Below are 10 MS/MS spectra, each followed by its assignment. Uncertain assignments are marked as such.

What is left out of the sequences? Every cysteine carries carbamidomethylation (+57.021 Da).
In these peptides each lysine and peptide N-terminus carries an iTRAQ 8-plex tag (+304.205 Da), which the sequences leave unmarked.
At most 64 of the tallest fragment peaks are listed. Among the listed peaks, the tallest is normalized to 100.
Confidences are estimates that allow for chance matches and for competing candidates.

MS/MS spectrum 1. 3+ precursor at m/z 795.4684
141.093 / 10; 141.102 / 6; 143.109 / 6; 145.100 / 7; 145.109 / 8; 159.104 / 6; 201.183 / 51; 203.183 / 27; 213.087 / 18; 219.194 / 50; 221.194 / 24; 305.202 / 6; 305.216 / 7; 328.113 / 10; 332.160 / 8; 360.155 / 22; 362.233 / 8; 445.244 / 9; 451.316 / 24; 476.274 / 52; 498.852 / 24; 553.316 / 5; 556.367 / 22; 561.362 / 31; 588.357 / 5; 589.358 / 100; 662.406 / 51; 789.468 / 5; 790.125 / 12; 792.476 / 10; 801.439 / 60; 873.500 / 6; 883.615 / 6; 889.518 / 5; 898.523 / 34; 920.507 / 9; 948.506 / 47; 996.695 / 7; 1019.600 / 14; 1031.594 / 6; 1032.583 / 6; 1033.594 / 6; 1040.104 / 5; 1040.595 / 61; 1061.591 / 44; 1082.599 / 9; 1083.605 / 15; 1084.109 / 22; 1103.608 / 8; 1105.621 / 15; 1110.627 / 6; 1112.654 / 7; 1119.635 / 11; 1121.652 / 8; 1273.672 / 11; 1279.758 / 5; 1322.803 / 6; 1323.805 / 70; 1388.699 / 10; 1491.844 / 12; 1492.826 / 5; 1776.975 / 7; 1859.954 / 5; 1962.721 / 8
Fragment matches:
| m/z | ion |
|---|---|
| 451.316 | y1 +K |
| 883.615 | y2 +K |
| 996.695 | y3 +I |
| 498.852 | y3(2+) |
| 556.367 | y4(2+) +D |
| 1323.805 | y6 +PD |
| 662.406 | y6(2+) |
| 792.476 | y8(2+) +FI |
| 898.523 | y10(2+) +PD |
| 362.233 | b1 +G |
| 476.274 | b2 +N |
| 589.358 | b3 +I |
| 801.439 | b5 +PD |
| 948.506 | b6 +F |
| 1061.591 | b7 +I |
| 1273.672 | b9 +PD |
| 1388.699 | b10 +D |
| 889.518 | y10-H2O(2+) |
| 561.362 | a3 |
| 920.507 | a6 |
| 1033.594 | a7 |
| 789.468 | p-H2O(3+) |
| 213.087 | internal PD |
| 328.113 | internal PDD |
| 360.155 | internal PDF |
| 873.500 | internal PDDIK |
| 305.216 | tag ion |
Rank 1: GNIPDFIPDDIKK
Confidence: 0.99

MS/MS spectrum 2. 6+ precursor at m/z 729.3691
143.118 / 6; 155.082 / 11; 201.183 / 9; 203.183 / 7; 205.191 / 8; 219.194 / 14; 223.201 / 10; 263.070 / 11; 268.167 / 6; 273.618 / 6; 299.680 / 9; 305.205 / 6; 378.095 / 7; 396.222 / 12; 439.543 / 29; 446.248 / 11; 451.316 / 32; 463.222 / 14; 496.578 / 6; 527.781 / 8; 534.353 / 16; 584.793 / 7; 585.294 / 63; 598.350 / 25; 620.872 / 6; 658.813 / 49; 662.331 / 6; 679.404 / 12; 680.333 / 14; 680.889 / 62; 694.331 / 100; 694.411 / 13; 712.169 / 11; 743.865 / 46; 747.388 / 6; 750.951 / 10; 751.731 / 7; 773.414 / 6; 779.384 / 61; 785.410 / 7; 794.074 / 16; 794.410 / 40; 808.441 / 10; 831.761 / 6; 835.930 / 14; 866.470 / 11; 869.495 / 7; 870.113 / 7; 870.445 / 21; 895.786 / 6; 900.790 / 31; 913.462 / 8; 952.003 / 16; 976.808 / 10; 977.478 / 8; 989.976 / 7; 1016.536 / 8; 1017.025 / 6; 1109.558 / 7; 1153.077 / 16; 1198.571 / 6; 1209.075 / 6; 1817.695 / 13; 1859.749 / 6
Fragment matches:
| m/z | ion |
|---|---|
| 451.316 | y1 +K |
| 679.404 | y3 +NN |
| 808.441 | y4 +E |
| 620.872 | y5(2+) +K |
| 694.411 | y6(2+) +F |
| 750.951 | y7(2+) +L |
| 952.003 | y11(2+) |
| 1109.558 | y14(2+) +GEE |
| 1153.077 | y15(2+) +S |
| 900.790 | y19(3+) |
| 446.248 | b7(2+) |
| 527.781 | b8(2+) +Y |
| 585.294 | b9(2+) +D |
| 658.813 | b10(2+) +M[+15.9949] |
| 694.331 | b11(2+) +A |
| 743.865 | b12(2+) +V |
| 779.384 | b13(2+) +A |
| 835.930 | b14(2+) +L |
| 155.082 | internal PG |
| 263.070 | internal DM[+15.9949] |
| 268.167 | internal LPG |
| 396.222 | internal PGLQ |
Rank 1: GRGGTTGYDM[+15.9949]AVALPGLQSGEEGDDDLFKENNK with an M+1 precursor
Confidence: 0.90
Next best: GRGGTTGYDM[+15.9949]AVALPGLQ[+0.9840]SGEEGDDDLFKENNK - 0.10

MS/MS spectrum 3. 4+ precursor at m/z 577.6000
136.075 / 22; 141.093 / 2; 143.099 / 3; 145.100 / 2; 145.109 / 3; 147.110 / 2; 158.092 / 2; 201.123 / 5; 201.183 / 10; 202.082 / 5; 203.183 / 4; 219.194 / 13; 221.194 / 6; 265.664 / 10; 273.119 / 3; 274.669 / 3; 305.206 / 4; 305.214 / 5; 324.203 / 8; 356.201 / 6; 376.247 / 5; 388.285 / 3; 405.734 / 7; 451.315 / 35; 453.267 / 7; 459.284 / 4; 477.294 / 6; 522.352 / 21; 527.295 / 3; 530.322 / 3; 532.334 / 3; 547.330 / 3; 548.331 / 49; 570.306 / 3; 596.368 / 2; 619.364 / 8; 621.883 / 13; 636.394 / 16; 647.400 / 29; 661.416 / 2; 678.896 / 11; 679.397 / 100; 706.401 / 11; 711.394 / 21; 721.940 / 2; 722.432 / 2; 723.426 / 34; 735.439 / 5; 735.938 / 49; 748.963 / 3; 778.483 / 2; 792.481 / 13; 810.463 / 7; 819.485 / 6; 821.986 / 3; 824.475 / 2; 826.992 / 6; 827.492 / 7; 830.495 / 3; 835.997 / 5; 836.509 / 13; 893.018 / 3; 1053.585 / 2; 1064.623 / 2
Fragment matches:
| m/z | ion |
|---|---|
| 451.315 | y1 +K |
| 522.352 | y2 +A |
| 636.394 | y3 +N |
| 723.426 | y4 +S |
| 836.509 | y5 +L |
| 1064.623 | y7 +DL |
| 748.963 | y8(2+) +K |
| 830.495 | y9(2+) +Y |
| 376.247 | b1 +A |
| 477.294 | b2 +T |
| 548.331 | b3 +A |
| 647.400 | b4 +V |
| 810.463 | b5 +Y |
| 621.883 | b6(2+) +K |
| 679.397 | b7(2+) +D |
| 735.938 | b8(2+) +L |
| 792.481 | b9(2+) +L |
| 835.997 | b10(2+) +S |
| 893.018 | b11(2+) +N |
| 619.364 | y3-NH3 |
| 706.401 | y4-NH3 |
| 819.485 | y5-NH3 |
| 821.986 | y9-NH3(2+) |
| 459.284 | b2-H2O |
| 530.322 | b3-H2O |
| 826.992 | b10-H2O(2+) |
| 201.123 | internal LS |
| 202.082 | internal SN |
| 273.119 | internal SNA |
| 596.368 | internal YK |
| 661.416 | internal KDL |
| 711.394 | internal YKD |
| 824.475 | internal YKDL |
| 136.075 | imm Y |
| 305.214 | tag ion |
| 827.492 | b10-H2O(2+) 13C |
Rank 1: ATAVYKDLLSNAK with an M+1 precursor
Confidence: 0.99

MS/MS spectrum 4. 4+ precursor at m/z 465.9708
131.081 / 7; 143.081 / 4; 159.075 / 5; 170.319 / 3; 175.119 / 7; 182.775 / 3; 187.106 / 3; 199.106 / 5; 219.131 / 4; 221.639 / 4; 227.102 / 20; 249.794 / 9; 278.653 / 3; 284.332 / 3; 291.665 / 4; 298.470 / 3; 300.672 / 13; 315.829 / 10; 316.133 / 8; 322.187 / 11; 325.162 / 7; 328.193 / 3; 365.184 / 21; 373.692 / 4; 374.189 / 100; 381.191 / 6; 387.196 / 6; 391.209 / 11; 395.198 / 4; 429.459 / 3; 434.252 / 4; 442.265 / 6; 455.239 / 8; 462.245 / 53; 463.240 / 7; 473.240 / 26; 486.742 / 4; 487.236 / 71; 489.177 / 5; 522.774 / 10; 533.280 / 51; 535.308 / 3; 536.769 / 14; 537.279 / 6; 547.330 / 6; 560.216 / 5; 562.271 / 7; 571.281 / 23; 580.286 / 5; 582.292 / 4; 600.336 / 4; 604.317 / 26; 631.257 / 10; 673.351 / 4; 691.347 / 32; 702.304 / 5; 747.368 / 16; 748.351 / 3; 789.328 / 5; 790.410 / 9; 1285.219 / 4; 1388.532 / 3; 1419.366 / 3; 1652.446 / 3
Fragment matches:
| m/z | ion |
|---|---|
| 175.119 | y1 +R |
| 322.187 | y2 +F |
| 489.177 | y3 +S[+79.9663] |
| 560.216 | y4 +A |
| 631.257 | y5 +A |
| 316.133 | y5(2+) |
| 702.304 | y6 +A |
| 789.328 | y7 +S |
| 442.265 | b1 +H |
| 221.639 | b1(2+) |
| 600.336 | b3 +GT |
| 300.672 | b3(2+) |
| 747.368 | b4 +M[+15.9949] |
| 374.189 | b4(2+) |
| 487.236 | b6(2+) +PE |
| 536.769 | b7(2+) +V |
| 580.286 | b8(2+) +S |
| 391.209 | y3-H3PO4 |
| 462.245 | y4-H3PO4 |
| 533.280 | y5-H3PO4 |
| 604.317 | y6-H3PO4 |
| 691.347 | y7-H3PO4 |
| 790.410 | y8-H3PO4 |
| 291.665 | b3-H2O(2+) |
| 365.184 | b4-H2O(2+) |
| 571.281 | b8-H2O(2+) |
| 131.081 | internal GT-CO |
| 143.081 | internal AA |
| 159.075 | internal GT |
| 187.106 | internal VS |
| 199.106 | internal PE-CO |
| 227.102 | internal PE |
| 463.240 | y4-H3PO4 13C |
| 537.279 | b7(2+) 13C |
Rank 1: HGTM[+15.9949]PEVSAAAS[+79.9663]FR
Confidence: 0.99

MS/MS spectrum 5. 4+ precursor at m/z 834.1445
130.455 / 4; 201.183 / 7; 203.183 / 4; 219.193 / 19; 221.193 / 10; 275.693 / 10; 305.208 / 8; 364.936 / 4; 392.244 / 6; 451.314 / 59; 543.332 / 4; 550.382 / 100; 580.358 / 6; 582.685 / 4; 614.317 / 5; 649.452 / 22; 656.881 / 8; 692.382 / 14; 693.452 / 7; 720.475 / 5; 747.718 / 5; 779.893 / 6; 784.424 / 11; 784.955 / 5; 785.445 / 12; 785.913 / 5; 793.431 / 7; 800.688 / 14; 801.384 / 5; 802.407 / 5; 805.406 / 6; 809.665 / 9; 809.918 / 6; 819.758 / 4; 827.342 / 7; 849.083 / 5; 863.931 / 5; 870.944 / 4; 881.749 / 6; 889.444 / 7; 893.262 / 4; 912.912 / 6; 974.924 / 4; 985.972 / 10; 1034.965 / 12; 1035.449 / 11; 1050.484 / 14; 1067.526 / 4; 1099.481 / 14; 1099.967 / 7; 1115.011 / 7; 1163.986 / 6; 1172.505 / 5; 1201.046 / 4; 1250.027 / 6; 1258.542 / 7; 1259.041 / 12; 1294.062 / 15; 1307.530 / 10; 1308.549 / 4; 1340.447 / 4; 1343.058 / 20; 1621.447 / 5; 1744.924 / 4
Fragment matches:
| m/z | ion |
|---|---|
| 451.314 | y1 +K |
| 550.382 | y2 +V |
| 275.693 | y2(2+) |
| 649.452 | y3 +V |
| 720.475 | y4 +A |
| 392.244 | b1 +S |
| 692.382 | b4 +SNV |
| 793.431 | b5 +T |
| 656.881 | b7(2+) +SK |
| 912.912 | b11(2+) |
| 1034.965 | b13(2+) +DE |
| 1099.481 | b14(2+) +E |
| 1163.986 | b15(2+) +E |
| 1250.027 | b17(2+) +DG |
| 1307.530 | b18(2+) +D |
| 1343.058 | b19(2+) +A |
| 863.931 | b11-H3PO4(2+) |
| 985.972 | b13-H3PO4(2+) |
| 1050.484 | b14-H3PO4(2+) |
| 1115.011 | b15-H3PO4(2+) |
| 1172.505 | b16-H3PO4(2+) |
| 1201.046 | b17-H3PO4(2+) |
| 1258.542 | b18-H3PO4(2+) |
| 1294.062 | b19-H3PO4(2+) |
| 809.665 | p-H3PO4(4+) |
| 305.208 | tag ion |
| 809.918 | p-H3PO4(4+) 13C |
| 1099.967 | b14(2+) 13C |
| 1259.041 | b18-H3PO4(2+) 13C |
Rank 1: SSNVTSKS[+79.9663]DDDDEEEDGDAVVK
Confidence: 0.80
Next best: SSNVTS[+79.9663]KSDDDDEEEDGDAVVK - 0.15

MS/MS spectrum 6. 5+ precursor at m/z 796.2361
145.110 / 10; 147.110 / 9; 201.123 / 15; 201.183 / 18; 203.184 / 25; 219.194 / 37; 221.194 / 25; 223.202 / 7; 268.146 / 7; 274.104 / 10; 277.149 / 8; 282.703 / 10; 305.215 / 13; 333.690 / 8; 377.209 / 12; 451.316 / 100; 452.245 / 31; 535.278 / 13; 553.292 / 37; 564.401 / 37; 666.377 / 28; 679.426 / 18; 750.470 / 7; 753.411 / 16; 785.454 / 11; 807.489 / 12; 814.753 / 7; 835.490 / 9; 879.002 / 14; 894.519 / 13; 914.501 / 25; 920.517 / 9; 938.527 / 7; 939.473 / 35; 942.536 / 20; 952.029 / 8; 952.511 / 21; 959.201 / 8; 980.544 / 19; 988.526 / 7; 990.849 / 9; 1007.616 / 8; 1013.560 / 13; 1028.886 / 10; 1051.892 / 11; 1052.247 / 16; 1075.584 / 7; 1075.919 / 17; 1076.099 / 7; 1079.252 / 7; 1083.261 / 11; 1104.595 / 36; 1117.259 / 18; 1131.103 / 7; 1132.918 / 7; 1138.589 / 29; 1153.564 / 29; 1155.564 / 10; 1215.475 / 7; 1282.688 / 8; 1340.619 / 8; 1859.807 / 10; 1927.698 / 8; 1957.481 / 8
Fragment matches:
| m/z | ion |
|---|---|
| 451.316 | y1 +K |
| 564.401 | y2 +I |
| 282.703 | y2(2+) |
| 679.426 | y3 +D |
| 750.470 | y4 +A |
| 807.489 | y5 +G |
| 894.519 | y6 +S |
| 1007.616 | y7 +L |
| 835.490 | y10(2+) +KDD |
| 879.002 | y11(2+) +S |
| 952.511 | y12(2+) +M[+15.9949] |
| 1075.584 | y14(2+) +FV |
| 980.544 | y18(3+) |
| 1013.560 | y19(3+) +V |
| 1051.892 | y20(3+) +D |
| 1104.595 | y22(3+) +SA |
| 452.245 | b1 +M[+15.9949] |
| 553.292 | b2 +T |
| 666.377 | b3 +L |
| 753.411 | b4 +S |
| 939.473 | b6 +AD |
| 1153.564 | b8 +VD |
| 914.501 | b11(2+) +LEK |
| 990.849 | b18(3+) |
| 1138.589 | b23(3+) |
| 920.517 | y12-CH4SO(2+) |
| 535.278 | b2-H2O |
| 201.123 | internal LS |
| 274.104 | internal SAD |
| 305.215 | tag ion |
| 1076.099 | y14(2+) 13C |
Rank 1: M[+15.9949]TLSADVDLEKFVM[+15.9949]SKDDLSGADIK
Confidence: 0.99

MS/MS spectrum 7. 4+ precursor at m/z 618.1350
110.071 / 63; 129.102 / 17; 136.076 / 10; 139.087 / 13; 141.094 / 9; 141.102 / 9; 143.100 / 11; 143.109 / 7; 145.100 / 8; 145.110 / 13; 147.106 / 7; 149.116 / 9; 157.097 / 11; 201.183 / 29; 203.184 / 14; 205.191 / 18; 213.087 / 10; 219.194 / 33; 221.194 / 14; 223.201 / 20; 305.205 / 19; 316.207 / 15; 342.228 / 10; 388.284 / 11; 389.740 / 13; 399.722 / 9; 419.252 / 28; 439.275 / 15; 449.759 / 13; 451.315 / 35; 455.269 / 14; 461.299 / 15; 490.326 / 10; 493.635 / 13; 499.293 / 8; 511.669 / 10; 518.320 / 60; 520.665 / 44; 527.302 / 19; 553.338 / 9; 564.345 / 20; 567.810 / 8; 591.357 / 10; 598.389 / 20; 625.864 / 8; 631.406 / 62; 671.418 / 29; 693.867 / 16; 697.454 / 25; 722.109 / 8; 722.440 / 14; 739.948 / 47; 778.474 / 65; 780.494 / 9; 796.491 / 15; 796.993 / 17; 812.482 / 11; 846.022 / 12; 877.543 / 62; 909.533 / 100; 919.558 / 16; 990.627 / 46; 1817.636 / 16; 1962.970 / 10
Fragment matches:
| m/z | ion |
|---|---|
| 451.315 | y1 +K |
| 598.389 | y2 +F |
| 697.454 | y3 +V |
| 812.482 | y4 +D |
| 909.533 | y5 +P |
| 455.269 | y5(2+) |
| 671.418 | y6(2+) +K |
| 739.948 | y7(2+) +H |
| 493.635 | y7(3+) |
| 796.491 | y8(2+) +I |
| 846.022 | y9(2+) +V |
| 919.558 | y10(2+) +F |
| 419.252 | b1 +N |
| 518.320 | b2 +V |
| 631.406 | b3 +L |
| 778.474 | b4 +F |
| 877.543 | b5 +V |
| 990.627 | b6 +I |
| 564.345 | b7(2+) +H |
| 780.494 | b8(2+) +K |
| 520.665 | b8(3+) |
| 591.357 | b10(3+) +PD |
| 490.326 | a2 |
| 213.087 | internal PD |
| 110.071 | imm H |
| 796.993 | y8(2+) 13C |
Rank 1: NVLFVIHKPDVFK with an M+1 precursor
Confidence: 0.99

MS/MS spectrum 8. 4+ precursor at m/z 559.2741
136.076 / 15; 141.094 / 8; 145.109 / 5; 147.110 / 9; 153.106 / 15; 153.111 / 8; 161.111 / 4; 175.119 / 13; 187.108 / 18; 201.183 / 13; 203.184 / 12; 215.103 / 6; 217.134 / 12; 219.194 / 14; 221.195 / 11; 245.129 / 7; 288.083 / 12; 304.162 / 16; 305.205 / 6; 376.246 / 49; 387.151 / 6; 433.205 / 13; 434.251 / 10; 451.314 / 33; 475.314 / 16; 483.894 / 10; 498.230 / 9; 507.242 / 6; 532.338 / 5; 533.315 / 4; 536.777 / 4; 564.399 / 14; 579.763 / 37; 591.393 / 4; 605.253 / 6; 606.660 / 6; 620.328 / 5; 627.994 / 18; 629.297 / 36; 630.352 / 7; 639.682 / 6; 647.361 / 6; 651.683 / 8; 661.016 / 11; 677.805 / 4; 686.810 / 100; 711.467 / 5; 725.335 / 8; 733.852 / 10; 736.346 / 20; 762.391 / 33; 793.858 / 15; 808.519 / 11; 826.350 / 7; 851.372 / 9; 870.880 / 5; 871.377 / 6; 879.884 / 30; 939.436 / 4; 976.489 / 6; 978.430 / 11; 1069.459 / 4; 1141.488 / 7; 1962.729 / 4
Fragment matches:
| m/z | ion |
|---|---|
| 175.119 | y1 +R |
| 304.162 | y2 +E |
| 433.205 | y3 +E |
| 605.253 | y5 +GD |
| 498.230 | y8(2+) +SFR |
| 579.763 | y9(2+) +Y |
| 629.297 | y10(2+) +V |
| 686.810 | y11(2+) +D |
| 736.346 | y12(2+) +V |
| 793.858 | y13(2+) +D |
| 851.372 | y14(2+) +D |
| 879.884 | y15(2+) +G |
| 376.246 | b1 +A |
| 475.314 | b2 +V |
| 532.338 | b3 +G |
| 647.361 | b4 +D |
| 762.391 | b5 +D |
| 976.489 | b7 +VD |
| 978.430 | y8-NH3 |
| 1141.488 | y9-NH3 |
| 677.805 | y11-H2O(2+) |
| 870.880 | y15-H2O(2+) |
| 187.108 | internal DV-CO |
| 215.103 | internal DV |
| 288.083 | internal GDD |
| 387.151 | internal VGDD |
| 136.076 | imm Y |
| 871.377 | y15-H2O(2+) 13C |
Rank 1: AVGDDVDVYSFRGDEER with an M+1 precursor
Confidence: 0.99

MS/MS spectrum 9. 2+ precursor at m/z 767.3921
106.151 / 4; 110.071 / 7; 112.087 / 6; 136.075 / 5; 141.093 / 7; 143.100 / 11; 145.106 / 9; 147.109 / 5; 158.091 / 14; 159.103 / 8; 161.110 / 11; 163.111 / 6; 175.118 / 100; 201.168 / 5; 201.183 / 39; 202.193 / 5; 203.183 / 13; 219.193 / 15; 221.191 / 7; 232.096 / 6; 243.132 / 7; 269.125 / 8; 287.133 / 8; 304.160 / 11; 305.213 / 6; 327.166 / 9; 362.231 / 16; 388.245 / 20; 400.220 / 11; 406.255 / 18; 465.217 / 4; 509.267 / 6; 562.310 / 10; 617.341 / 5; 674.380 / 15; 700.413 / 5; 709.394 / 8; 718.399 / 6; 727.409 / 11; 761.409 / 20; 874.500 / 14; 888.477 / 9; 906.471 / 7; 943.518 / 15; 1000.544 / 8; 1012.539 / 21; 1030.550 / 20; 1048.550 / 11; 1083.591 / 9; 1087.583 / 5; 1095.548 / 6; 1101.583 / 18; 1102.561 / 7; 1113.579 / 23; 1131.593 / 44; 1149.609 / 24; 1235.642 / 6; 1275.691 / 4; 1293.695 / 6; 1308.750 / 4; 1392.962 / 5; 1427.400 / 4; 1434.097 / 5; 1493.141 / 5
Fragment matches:
| m/z | ion |
|---|---|
| 175.118 | y1 +R |
| 304.160 | y2 +E |
| 674.380 | y6 |
| 761.409 | y7 +S |
| 874.500 | y8 +L |
| 406.255 | b1 +T |
| 158.091 | y1-NH3 |
| 287.133 | y2-NH3 |
| 400.220 | y3-NH3 |
| 943.518 | y9-H3PO4 |
| 1030.550 | y10-H3PO4 |
| 562.310 | b3-H3PO4 |
| 906.471 | b7-H3PO4 |
| 718.399 | p-H3PO4(2+) |
| 232.096 | internal SGS |
| 112.087 | imm R-NH3 |
| 305.213 | tag ion |
Rank 1: TSS[+79.9663]LSGSLLER
Confidence: 0.95

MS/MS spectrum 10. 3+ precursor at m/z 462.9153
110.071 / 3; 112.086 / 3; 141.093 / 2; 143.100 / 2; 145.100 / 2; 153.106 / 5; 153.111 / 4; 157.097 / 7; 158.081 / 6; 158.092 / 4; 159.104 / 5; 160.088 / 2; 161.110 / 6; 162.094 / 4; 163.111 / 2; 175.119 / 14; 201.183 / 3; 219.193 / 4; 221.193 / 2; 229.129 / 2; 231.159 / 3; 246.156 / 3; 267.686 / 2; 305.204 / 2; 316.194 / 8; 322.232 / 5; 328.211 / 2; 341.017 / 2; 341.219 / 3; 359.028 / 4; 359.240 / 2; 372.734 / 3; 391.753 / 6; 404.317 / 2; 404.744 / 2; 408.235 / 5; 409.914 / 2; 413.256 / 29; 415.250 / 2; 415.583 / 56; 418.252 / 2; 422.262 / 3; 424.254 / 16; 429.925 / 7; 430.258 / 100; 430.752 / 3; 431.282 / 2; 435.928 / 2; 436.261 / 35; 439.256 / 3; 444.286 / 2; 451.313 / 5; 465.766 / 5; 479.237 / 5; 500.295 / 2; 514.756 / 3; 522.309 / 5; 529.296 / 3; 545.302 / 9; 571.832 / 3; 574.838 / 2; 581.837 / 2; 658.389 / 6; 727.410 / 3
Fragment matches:
| m/z | ion |
|---|---|
| 175.119 | y1 +R |
| 246.156 | y2 +A |
| 359.240 | y3 +L |
| 545.302 | y5 +DA |
| 658.389 | y6 +L |
| 231.159 | b1(2+) +R |
| 479.237 | b5(2+) |
| 514.756 | b6(2+) +A |
| 158.092 | y1-NH3 |
| 229.129 | y2-NH3 |
| 413.256 | y4-NH3 |
| 727.410 | y7-H3PO4 |
| 316.194 | b3-H3PO4(2+) |
| 372.734 | b4-H3PO4(2+) |
| 465.766 | b6-H3PO4(2+) |
| 522.309 | b7-H3PO4(2+) |
| 430.258 | p-H3PO4(3+) |
| 112.086 | imm R-NH3 |
Rank 1: RTS[+79.9663]LDALAR
Confidence: 0.80
Next best: RT[+79.9663]SLDALAR - 0.15

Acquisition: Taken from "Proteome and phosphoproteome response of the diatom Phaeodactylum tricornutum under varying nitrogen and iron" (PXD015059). Organism of origin: Phaeodactylum tricornutum. Measured on LTQ Orbitrap Velos.